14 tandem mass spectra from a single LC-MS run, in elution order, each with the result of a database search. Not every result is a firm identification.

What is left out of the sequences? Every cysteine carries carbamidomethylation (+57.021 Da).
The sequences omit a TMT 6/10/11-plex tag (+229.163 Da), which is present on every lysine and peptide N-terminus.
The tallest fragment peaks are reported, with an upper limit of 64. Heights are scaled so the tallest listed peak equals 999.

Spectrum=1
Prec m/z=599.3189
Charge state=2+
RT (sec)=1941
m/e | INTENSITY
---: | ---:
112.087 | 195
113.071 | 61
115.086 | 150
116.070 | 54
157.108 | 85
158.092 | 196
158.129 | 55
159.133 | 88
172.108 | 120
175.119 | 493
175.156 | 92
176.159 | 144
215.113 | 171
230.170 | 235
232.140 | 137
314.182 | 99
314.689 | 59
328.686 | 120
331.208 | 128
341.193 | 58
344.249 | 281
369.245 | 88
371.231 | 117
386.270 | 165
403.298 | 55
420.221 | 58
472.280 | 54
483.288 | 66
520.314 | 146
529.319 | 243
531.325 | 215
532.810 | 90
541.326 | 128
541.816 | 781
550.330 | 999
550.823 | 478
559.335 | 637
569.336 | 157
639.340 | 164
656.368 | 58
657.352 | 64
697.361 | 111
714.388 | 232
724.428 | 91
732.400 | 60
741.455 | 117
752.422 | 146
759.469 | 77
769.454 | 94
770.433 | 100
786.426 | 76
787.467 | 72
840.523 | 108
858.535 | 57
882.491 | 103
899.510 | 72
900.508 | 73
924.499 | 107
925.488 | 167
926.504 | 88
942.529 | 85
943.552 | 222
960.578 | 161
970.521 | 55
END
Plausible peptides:
- RNS(ph)SIVGR (95%)
Cleavages seen: 5 of 7 | Protein: Dedicator of cytokinesis protein 7 (DOCK7, Q96N67) | Neutral mass: 1196.623 Da
Fragment ions:
175.119 y1
232.140 y2
331.208 y3
531.325 y5
386.270 b1
157.108 y1-H2O
158.092 y1-NH3
215.113 y2-NH3
314.182 y3-NH3
714.388 y7-H3PO4
483.288 b2-NH3
569.336 b3-H3PO4
656.368 b4-H3PO4
328.686 b4-H3PO4 2+
769.454 b5-H3PO4
550.330 parent-H3PO4 2+
112.087 immonium R-NH3
230.170 whole tag

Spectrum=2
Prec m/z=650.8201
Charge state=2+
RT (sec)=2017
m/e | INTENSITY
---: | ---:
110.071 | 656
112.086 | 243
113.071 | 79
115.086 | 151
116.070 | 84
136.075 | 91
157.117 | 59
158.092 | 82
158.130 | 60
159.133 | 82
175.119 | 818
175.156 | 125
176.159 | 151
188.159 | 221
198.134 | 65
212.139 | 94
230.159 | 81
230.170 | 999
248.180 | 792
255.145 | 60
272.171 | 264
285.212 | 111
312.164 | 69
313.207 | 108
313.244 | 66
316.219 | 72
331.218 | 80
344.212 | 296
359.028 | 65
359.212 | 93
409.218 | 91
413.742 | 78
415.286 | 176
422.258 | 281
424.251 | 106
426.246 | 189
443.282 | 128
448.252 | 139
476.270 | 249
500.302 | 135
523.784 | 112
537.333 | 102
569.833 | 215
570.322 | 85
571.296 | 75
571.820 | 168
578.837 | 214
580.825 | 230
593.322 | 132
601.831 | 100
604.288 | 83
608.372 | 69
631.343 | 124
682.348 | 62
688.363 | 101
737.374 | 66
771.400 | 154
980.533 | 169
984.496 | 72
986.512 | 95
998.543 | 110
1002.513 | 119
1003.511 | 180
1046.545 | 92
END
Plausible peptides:
- NVGMGTT(ph)RR (60%)
- NVGMGT(ph)TRR (30%)
Protein: CLIP-associating protein 1 (CLASP1, Q7Z460) | Neutral mass: 1299.626 Da
Fragment ions (top candidate):
175.119 y1
331.218 y2
344.212 b1
443.282 b2
500.302 b3
631.343 b4
688.363 b5
158.092 y1-NH3
313.207 y2-H2O
771.400 b6-H2O
316.219 a1
415.286 a2
601.831 parent-H3PO4 2+
112.086 immonium R-NH3
230.170 whole tag

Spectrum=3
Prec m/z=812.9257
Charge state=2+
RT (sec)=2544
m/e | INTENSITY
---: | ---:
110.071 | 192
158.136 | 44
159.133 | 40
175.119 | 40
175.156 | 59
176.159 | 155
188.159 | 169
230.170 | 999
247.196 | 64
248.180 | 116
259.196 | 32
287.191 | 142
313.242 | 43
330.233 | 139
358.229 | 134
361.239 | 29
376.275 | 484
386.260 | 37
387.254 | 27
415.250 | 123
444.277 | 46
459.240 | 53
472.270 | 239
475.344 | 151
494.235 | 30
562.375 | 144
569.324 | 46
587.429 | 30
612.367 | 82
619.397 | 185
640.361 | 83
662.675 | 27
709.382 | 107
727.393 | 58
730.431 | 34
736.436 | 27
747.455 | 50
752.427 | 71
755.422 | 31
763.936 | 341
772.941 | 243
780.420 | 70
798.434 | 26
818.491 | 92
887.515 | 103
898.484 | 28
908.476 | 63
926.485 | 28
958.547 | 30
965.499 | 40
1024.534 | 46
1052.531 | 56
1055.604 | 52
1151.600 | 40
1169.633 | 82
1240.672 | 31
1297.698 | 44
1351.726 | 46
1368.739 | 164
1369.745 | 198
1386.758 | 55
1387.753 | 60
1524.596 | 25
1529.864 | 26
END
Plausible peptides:
- GAGGPAS(ph)AQGSVK (99%)
Cleavages seen: 12 of 12 | Protein: Mediator of RNA polymerase II transcription subunit 13 (MED13, Q9UHV7) | Neutral mass: 1623.837 Da
Fragment ions:
376.275 y1
475.344 y2
562.375 y3
619.397 y4
747.455 y5
818.491 y6
287.191 b1
358.229 b2
415.250 b3
472.270 b4
569.324 b5
640.361 b6
730.431 y5-NH3
887.515 y7-H3PO4
958.547 y8-H3PO4
1055.604 y9-H3PO4
1240.672 y12-H3PO4
709.382 b7-H3PO4
780.420 b8-H3PO4
908.476 b9-H3PO4
965.499 b10-H3PO4
1052.531 b11-H3PO4
1151.600 b12-H3PO4
259.196 a1
330.233 a2
387.254 a3
444.277 a4
612.367 a6
763.936 parent-H3PO4 2+
230.170 whole tag

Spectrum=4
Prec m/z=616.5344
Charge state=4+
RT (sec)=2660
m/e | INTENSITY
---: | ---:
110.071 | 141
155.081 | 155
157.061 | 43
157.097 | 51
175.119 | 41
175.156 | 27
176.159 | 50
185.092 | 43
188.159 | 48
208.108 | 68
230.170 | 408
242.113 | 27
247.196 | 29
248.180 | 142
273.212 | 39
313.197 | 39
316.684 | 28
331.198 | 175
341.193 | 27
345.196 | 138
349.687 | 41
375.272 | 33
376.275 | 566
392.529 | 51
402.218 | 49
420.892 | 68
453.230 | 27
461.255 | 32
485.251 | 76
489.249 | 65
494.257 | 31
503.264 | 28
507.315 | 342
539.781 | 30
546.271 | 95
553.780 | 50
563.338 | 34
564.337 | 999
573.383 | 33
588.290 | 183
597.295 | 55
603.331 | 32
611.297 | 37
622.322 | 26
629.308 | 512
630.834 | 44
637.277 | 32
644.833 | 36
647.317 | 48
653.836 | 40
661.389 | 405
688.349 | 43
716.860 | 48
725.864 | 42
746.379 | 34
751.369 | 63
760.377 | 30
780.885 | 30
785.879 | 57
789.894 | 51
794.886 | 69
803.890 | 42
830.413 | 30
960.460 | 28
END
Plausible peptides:
- DGSGTPS(ph)RHSLSGSS(ph)PGMK (45%)
- DGSGT(ph)PSRHSLSGSS(ph)PGMK (25%)
- DGSGTPS(ph)RHSLSGS(ph)SPGMK (10%)
- DGSGTPSRHS(ph)LSGSS(ph)PGMK (5%)
Protein: Serine/arginine repetitive matrix protein 2 (SRRM2, Q9UQ35) | Neutral mass: 2462.108 Da
Fragment ions (top candidate):
376.275 y1
507.315 y2
564.337 y3
661.389 y4
331.198 y4 2+
345.196 b1
402.218 b2
489.249 b3
546.271 b4
647.317 b5
629.308 b5-H2O
485.251 b8-H3PO4 2+
553.780 b9-H3PO4 2+
597.295 b10-H3PO4 2+
637.277 b10-H2O 2+
653.836 b11-H3PO4 2+
725.864 b13-H3PO4 2+
461.255 a3
155.081 internal-PG
110.071 immonium H
230.170 whole tag

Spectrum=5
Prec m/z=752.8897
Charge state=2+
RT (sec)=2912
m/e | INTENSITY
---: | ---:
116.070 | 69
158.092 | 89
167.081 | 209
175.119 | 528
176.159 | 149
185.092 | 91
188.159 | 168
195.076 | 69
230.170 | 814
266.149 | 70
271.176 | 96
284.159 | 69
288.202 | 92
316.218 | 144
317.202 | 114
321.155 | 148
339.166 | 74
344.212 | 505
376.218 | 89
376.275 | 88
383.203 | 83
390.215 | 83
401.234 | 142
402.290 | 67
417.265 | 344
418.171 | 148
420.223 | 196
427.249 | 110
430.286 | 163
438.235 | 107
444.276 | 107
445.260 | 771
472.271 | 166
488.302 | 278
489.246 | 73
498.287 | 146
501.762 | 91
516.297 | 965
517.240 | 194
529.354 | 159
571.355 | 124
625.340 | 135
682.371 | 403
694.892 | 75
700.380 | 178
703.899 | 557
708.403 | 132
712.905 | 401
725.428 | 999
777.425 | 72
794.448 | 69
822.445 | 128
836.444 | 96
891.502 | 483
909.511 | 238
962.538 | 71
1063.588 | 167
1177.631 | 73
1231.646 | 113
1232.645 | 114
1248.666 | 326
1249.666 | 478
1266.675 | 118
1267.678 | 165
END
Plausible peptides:
- NTAPS(ph)PGPSVIR (99%)
Cleavages seen: 7 of 11 | Protein: Pleckstrin homology domain-containing family G member 2 (PLEKHG2, Q9H7P9) | Neutral mass: 1503.765 Da
Fragment ions:
175.119 y1
288.202 y2
571.355 y5
725.428 y7
344.212 b1
445.260 b2
516.297 b3
158.092 y1-NH3
271.176 y2-NH3
708.403 y7-NH3
794.448 y8-H3PO4
891.502 y9-H3PO4
962.538 y10-H3PO4
1063.588 y11-H3PO4
427.249 b2-H2O
498.287 b3-H2O
682.371 b5-H3PO4
836.444 b7-H3PO4
316.218 a1
417.265 a2
488.302 a3
703.899 parent-H3PO4 2+
167.081 internal-PS-H2O
185.092 internal-PS
266.149 internal-PSV-H2O
284.159 internal-PSV
339.166 internal-PGPS
438.235 internal-PGPSV
230.170 whole tag

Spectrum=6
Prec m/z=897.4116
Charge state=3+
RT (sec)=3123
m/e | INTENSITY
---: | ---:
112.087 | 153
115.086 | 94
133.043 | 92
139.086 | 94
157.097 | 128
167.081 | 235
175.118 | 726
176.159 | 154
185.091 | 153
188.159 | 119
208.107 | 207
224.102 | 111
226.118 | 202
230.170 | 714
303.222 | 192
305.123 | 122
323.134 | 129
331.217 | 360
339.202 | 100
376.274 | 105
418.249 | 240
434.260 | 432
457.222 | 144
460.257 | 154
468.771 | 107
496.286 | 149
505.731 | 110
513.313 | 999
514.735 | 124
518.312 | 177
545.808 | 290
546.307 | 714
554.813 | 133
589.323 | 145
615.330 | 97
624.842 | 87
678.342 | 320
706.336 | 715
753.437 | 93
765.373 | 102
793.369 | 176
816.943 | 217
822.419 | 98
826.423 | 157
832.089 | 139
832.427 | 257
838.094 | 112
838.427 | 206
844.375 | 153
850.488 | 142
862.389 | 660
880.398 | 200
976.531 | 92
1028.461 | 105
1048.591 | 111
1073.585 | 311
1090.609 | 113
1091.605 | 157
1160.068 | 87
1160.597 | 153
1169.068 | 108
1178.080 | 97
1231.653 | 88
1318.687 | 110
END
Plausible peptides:
- TSQCSS(ph)PSLSASPGS(ph)PTRPQIR (40%)
- TSQCSS(ph)PSLSAS(ph)PGSPTRPQIR (20%)
- TSQCSSPS(ph)LSASPGS(ph)PTRPQIR (10%)
- TSQCSSPSLS(ph)ASPGS(ph)PTRPQIR (10%)
Protein: Zinc finger E-box-binding homeobox 1 (ZEB1, P37275) | Neutral mass: 2689.213 Da
Fragment ions (top candidate):
175.118 y1
513.313 y4
434.260 y7 2+
331.217 b1
418.249 b2
546.307 b3
706.336 b4
793.369 b5
496.286 y4-NH3
753.437 y6-NH3
850.488 y7-NH3
468.771 y8-H3PO4 2+
1090.609 y10-H3PO4
545.808 y10-H3PO4 2+
589.323 y11-H3PO4 2+
624.842 y12-H3PO4 2+
765.373 y14-NH3 2+
816.943 y16-H3PO4 2+
862.389 b6-H3PO4
303.222 a1
518.312 a3
678.342 a4
157.097 internal-PS-CO
167.081 internal-PS-H2O
185.091 internal-PS
226.118 internal-PQ
339.202 internal-PQI
112.087 immonium R-NH3
133.043 immonium C(cam)
230.170 whole tag

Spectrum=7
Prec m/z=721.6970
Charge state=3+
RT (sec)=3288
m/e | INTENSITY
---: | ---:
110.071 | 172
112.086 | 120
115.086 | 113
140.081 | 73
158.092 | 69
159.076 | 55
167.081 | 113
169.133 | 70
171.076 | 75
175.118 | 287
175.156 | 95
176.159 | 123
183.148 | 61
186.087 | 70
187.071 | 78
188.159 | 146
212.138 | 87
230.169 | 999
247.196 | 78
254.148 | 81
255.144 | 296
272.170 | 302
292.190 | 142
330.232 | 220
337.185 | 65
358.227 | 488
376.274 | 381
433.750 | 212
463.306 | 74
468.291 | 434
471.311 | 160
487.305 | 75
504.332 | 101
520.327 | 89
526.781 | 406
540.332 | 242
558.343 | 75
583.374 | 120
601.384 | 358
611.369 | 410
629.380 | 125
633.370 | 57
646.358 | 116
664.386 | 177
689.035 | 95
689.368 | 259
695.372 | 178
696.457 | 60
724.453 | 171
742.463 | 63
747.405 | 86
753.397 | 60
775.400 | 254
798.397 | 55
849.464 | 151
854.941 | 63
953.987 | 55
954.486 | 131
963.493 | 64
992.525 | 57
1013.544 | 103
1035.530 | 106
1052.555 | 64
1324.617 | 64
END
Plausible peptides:
- QLSALS(ph)SDGEGQGRPVPR (65%)
- QLSALSS(ph)DGEGQGRPVPR (30%)
Protein: ATP-binding cassette sub-family C member 3 (ABCC3, O15438) | Neutral mass: 2162.069 Da
Fragment ions (top candidate):
175.118 y1
272.170 y2
468.291 y4
433.750 y8 2+
1052.555 y10
526.781 y10 2+
358.227 b1
471.311 b2
558.343 b3
629.380 b4
742.463 b5
158.092 y1-NH3
255.144 y2-NH3
664.386 y6-NH3
849.464 y8-NH3
1035.530 y10-NH3
540.332 b3-H2O
611.369 b4-H2O
724.453 b5-H2O
1013.544 b8-H3PO4
330.232 a1
601.384 a4
689.035 parent-H3PO4 3+
159.076 internal-SA
186.087 internal-GQ
187.071 internal-GE
112.086 immonium R-NH3
230.169 whole tag

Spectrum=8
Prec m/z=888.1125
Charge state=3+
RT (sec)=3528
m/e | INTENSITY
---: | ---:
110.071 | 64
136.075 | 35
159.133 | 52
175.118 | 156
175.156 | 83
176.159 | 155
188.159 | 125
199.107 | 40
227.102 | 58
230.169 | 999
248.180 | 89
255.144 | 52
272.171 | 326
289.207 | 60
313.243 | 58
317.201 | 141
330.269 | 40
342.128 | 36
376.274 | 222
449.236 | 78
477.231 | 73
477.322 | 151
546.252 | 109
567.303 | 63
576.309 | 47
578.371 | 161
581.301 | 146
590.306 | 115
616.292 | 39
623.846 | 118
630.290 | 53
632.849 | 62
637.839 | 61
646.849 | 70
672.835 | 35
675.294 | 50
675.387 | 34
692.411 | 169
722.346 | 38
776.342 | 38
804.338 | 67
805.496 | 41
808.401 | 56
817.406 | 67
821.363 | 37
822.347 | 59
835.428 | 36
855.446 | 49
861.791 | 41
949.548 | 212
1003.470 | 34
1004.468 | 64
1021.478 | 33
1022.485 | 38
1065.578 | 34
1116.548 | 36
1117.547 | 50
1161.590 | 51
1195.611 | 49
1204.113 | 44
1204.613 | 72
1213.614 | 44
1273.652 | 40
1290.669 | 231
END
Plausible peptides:
- SCS(ph)EEKIPEDGSLNTTK (99%)
Cleavages seen: 10 of 16 | Protein: TGF-beta receptor type-2 (TGFBR2, P37173) | Neutral mass: 2661.316 Da
Fragment ions:
376.274 y1
477.322 y2
578.371 y3
692.411 y4
805.496 y5
949.548 y7
1290.669 y10
317.201 b1
477.231 b2
630.290 b6 2+
675.387 y4-NH3
1273.652 y10-NH3
546.252 b3-H3PO4
675.294 b4-H3PO4
804.338 b5-H3PO4
1161.590 b6-H3PO4
581.301 b6-H3PO4 2+
637.839 b7-H3PO4 2+
808.401 b10-H3PO4 2+
289.207 a1
449.236 a2
855.446 parent-H3PO4 3+
342.128 internal-PED
230.169 whole tag

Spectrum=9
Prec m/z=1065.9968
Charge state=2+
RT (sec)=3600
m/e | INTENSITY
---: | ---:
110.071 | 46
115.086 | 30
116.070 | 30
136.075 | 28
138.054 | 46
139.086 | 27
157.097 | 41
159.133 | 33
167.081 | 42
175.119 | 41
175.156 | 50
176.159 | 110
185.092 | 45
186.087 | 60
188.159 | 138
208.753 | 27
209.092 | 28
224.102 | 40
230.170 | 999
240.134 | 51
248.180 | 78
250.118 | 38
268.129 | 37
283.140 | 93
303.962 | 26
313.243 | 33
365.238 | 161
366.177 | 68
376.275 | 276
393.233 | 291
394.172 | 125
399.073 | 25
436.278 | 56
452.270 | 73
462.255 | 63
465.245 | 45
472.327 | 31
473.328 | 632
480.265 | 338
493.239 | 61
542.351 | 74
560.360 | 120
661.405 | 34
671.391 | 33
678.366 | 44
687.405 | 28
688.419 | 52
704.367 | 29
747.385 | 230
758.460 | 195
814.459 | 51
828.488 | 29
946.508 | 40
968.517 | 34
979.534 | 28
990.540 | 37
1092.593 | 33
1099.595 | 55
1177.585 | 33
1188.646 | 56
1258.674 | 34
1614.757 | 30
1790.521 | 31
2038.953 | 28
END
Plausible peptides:
- YSPTS(ph)PTYS(ph)PTSPK (95%)
Cleavages seen: 8 of 13 | Protein: DNA-directed RNA polymerase II subunit RPB1 (POLR2A, P24928) | Neutral mass: 2129.979 Da
Fragment ions:
376.275 y1
473.328 y2
560.360 y3
661.405 y4
758.460 y5
393.233 b1
480.265 b2
678.366 b4
542.351 y3-H2O
990.540 y7-H3PO4
1188.646 y9-H3PO4
462.255 b2-H2O
747.385 b5-H3PO4
365.238 a1
452.270 a2
157.097 internal-SP-CO
167.081 internal-SP-H2O
185.092 internal-SP
136.075 immonium Y
230.170 whole tag

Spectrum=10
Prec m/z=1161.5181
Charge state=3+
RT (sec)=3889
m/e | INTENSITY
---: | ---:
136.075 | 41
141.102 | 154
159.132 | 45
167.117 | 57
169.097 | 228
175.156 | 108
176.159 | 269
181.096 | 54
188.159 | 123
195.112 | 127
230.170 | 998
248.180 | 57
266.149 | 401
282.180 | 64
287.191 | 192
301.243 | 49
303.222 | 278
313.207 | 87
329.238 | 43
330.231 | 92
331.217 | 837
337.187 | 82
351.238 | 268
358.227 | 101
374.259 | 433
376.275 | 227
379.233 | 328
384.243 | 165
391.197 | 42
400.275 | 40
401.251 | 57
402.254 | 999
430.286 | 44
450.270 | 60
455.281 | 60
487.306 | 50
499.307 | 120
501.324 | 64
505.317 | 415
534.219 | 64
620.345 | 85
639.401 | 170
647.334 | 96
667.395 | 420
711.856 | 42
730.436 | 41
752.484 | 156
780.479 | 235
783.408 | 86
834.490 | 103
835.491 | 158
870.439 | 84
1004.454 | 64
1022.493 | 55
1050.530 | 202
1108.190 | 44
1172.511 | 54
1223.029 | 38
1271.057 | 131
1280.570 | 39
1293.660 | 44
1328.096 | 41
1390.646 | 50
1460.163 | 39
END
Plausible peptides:
- TAPPALPT(ph)GYDSEEEEESRPM(ox)SYDEK (55%)
- TAPPALPTGY(ph)DSEEEEESRPM(ox)SYDEK (15%)
- TAPPALPTGYDS(ph)EEEEESRPM(ox)SYDEK (10%)
- TAPPALPTGYDSEEEEES(ph)RPM(ox)SYDEK (10%)
Protein: Bromodomain-containing protein 2 (BRD2, P25440) | Neutral mass: 3481.532 Da
Fragment ions (top candidate):
376.275 y1
505.317 y2
620.345 y3
783.408 y4
870.439 y5
331.217 b1
402.254 b2
499.307 b3
667.395 b5
780.479 b6
487.306 y2-H2O
1050.530 y7-CH4SO
1293.660 y9-CH4SO
384.243 b2-H2O
303.222 a1
374.259 a2
639.401 a5
752.484 a6
141.102 internal-AP-CO
167.117 internal-PP-CO
169.097 internal-AP
195.112 internal-PP
266.149 internal-APP
282.180 internal-PAL
337.187 internal-APPA
379.233 internal-PPAL
136.075 immonium Y
230.170 whole tag

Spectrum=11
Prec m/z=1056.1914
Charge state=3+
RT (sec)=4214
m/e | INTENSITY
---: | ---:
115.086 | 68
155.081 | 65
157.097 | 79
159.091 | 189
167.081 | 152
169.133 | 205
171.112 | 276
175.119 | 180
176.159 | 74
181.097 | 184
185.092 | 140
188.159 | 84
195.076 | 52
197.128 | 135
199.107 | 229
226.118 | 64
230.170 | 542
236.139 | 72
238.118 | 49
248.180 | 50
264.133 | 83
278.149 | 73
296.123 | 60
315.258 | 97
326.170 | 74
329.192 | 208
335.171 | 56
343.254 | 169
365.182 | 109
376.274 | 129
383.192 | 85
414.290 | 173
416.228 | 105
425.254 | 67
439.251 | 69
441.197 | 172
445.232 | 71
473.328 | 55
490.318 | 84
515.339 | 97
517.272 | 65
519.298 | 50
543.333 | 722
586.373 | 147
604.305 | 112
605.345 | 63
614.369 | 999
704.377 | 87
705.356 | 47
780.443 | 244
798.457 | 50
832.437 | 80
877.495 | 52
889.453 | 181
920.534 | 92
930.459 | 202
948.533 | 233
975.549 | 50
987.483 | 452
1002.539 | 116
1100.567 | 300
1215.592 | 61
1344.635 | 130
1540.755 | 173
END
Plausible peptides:
- LAEAPS(ph)PAPTPSPTPVEDLGPQTSTSPGR (85%)
- LAEAPSPAPT(ph)PSPTPVEDLGPQTSTSPGR (5%)
Cleavages seen: 16 of 28 | Protein: Protein scribble homolog (SCRIB, Q14160) | Neutral mass: 3165.552 Da
Fragment ions (top candidate):
175.119 y1
329.192 y3
416.228 y4
517.272 y5
604.305 y6
705.356 y7
930.459 y9
987.483 y10
1100.567 y11
1215.592 y12
1344.635 y13
1540.755 y15
343.254 b1
414.290 b2
543.333 b3
614.369 b4
780.443 b6-H3PO4
877.495 b7-H3PO4
948.533 b8-H3PO4
315.258 a1
515.339 a3
586.373 a4
155.081 internal-GP
157.097 internal-PS-CO
167.081 internal-PS-H2O
169.133 internal-PV-CO
171.112 internal-LG
181.097 internal-PT-H2O
185.092 internal-PS
197.128 internal-PV
199.107 internal-PT
226.118 internal-PQ
326.170 internal-PVE
383.192 internal-PTPS
441.197 internal-PVED
230.170 whole tag

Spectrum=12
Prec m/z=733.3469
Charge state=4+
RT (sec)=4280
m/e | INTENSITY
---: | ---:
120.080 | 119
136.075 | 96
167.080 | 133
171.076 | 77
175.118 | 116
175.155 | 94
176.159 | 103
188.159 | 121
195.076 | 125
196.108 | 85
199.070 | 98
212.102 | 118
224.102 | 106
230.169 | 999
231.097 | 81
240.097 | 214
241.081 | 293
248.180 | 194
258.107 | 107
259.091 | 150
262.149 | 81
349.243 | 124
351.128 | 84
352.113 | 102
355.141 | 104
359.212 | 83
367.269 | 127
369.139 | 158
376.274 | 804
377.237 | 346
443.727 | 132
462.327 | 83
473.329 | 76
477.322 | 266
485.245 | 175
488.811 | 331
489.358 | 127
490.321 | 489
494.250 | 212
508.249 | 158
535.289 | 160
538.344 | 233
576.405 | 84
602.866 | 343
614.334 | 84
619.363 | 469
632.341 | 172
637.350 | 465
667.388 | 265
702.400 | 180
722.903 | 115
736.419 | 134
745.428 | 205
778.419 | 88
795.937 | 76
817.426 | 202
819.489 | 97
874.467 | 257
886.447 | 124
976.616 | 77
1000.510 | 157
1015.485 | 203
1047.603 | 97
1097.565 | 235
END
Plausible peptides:
- FLET(ph)DS(ph)EEEQEEVNEKK (99%)
Cleavages seen: 10 of 16 | Protein: Nucleolar protein 8 (NOL8, Q76FK4) | Neutral mass: 2929.358 Da
Fragment ions:
376.274 y1
367.269 y2 2+
976.616 y4
488.811 y4 2+
538.344 y5 2+
602.866 y6 2+
667.388 y7 2+
795.937 y9 2+
377.237 b1
490.321 b2
619.363 b3
722.903 y8-NH3 2+
702.400 b4-H3PO4
817.426 b5-H3PO4
349.243 a1
462.327 a2
120.080 immonium F
230.169 whole tag

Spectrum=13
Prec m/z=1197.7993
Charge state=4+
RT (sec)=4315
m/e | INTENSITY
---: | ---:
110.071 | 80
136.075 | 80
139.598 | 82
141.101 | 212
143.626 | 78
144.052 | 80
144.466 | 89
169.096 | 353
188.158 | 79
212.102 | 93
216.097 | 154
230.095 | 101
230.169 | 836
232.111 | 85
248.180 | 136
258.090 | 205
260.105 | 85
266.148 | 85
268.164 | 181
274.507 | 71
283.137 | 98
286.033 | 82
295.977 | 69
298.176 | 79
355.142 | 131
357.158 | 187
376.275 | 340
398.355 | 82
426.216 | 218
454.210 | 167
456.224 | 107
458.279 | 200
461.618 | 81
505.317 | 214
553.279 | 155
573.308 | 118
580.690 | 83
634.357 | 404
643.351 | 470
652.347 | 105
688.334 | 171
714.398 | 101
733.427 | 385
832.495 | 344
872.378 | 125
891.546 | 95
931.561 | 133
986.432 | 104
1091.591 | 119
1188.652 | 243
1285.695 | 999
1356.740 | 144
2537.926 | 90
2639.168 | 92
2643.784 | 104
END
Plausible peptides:
- LDDDS(ph)DDDEESKEGQESSSSAANTNPAVAPPCVVVEEK (55%)
- LDDDSDDDEESKEGQES(ph)SSSAANTNPAVAPPCVVVEEK (5%)
- LDDDSDDDEESKEGQESSSS(ph)AANTNPAVAPPCVVVEEK (5%)
- LDDDSDDDEESKEGQESSS(ph)SAANTNPAVAPPCVVVEEK (5%)
Neutral mass: 4787.168 Da
Fragment ions (top candidate):
376.275 y1
505.317 y2
634.357 y3
733.427 y4
832.495 y5
931.561 y6
1091.591 y7
1188.652 y8
1285.695 y9
643.351 y9 2+
1356.740 y10
458.279 b2
573.308 b3
688.334 b4
872.378 b6-H3PO4
141.101 internal-PA-CO
169.096 internal-PA
212.102 internal-NP
216.097 internal-NT
230.095 internal-PC-CO
232.111 internal-CV-CO
258.090 internal-PC
260.105 internal-CV
266.148 internal-APP
268.164 internal-PAV
283.137 internal-NPA
355.142 internal-PPC
357.158 internal-PCV
454.210 internal-PPCV
456.224 internal-PCVV
553.279 internal-PPCVV
652.347 internal-PPCVVV
230.169 whole tag

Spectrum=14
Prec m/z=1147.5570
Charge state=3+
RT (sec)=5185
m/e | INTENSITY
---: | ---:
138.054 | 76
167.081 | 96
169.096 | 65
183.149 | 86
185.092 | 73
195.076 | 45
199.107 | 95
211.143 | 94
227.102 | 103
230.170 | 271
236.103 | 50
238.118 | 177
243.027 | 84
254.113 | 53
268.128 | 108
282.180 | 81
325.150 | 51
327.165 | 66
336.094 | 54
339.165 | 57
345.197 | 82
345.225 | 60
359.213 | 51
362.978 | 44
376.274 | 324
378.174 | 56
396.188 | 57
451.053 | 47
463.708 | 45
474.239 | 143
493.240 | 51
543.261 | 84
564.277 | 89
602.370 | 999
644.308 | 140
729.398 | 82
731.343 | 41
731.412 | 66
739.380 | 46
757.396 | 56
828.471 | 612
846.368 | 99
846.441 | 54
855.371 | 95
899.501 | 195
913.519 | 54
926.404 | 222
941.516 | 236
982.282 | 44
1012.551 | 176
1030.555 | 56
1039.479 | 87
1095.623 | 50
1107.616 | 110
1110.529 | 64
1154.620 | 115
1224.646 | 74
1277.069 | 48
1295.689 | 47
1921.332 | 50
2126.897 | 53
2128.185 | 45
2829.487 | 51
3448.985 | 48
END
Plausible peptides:
- EDS(ph)TLALAVGSES(ph)PLATPASPSAAPEPEK (25%)
- EDS(ph)TLALAVGSESPLAT(ph)PASPSAAPEPEK (20%)
- EDST(ph)LALAVGSES(ph)PLATPASPSAAPEPEK (15%)
- EDS(ph)TLALAVGSESPLATPAS(ph)PSAAPEPEK (10%)
Neutral mass: 3439.649 Da
Fragment ions (top candidate):
376.274 y1
602.370 y3
731.412 y4
828.471 y5
899.501 y6
1154.620 y9
359.213 b1
474.239 b2
855.371 b5
926.404 b6
1039.479 b7
1110.529 b8
1224.646 y10-NH3
543.261 b3-H3PO4
644.308 b4-H3PO4
757.396 b5-H3PO4
941.516 b7-H3PO4
1012.551 b8-H3PO4
167.081 internal-SP-H2O
169.096 internal-PA
183.149 internal-PL-CO
185.092 internal-SP
199.107 internal-TP
211.143 internal-PL
227.102 internal-PE
282.180 internal-PLA
327.165 internal-PSAA
230.170 whole tag

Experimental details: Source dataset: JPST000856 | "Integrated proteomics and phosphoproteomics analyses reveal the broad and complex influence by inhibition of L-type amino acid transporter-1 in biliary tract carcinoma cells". Source organism: Homo sapiens. Experimental condition: strain: KKU-100; material: biliary tract cancer cells; extract: IMAC phosphopeptide enrichment. The digest was prepared with trypsin. The spectra were recorded on Q Exactive.